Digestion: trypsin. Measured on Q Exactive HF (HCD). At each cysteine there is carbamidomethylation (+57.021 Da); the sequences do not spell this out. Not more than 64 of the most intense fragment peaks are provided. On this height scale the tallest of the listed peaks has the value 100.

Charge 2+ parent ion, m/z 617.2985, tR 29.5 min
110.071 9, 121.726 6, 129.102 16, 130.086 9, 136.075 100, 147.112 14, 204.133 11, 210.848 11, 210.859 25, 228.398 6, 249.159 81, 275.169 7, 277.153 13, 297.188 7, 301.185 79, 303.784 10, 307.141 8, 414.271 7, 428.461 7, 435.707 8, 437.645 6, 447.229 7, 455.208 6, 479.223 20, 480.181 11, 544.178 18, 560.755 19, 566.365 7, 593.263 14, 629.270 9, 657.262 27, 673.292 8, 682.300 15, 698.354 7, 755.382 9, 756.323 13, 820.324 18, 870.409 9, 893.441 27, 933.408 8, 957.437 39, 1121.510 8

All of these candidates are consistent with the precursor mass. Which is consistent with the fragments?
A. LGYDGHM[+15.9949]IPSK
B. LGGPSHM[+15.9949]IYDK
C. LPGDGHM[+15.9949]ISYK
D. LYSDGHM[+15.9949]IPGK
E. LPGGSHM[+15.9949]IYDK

(D)

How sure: confident, 98%
Marked peaks:
  147.112 y1
  204.133 y2
  301.185 y3
  414.271 y4
  698.354 y6
  755.382 y7
  870.409 y8
  435.707 y8++
  957.437 y9
  479.223 y9++
  560.755 y10++
  277.153 b2
  673.292 b6
  820.324 b7
  933.408 b8
  129.102 y1-H2O
  130.086 y1-NH3
  893.441 y9-CH4SO
  756.323 b7-CH4SO
  249.159 a2
  110.071 imm H
  136.075 imm Y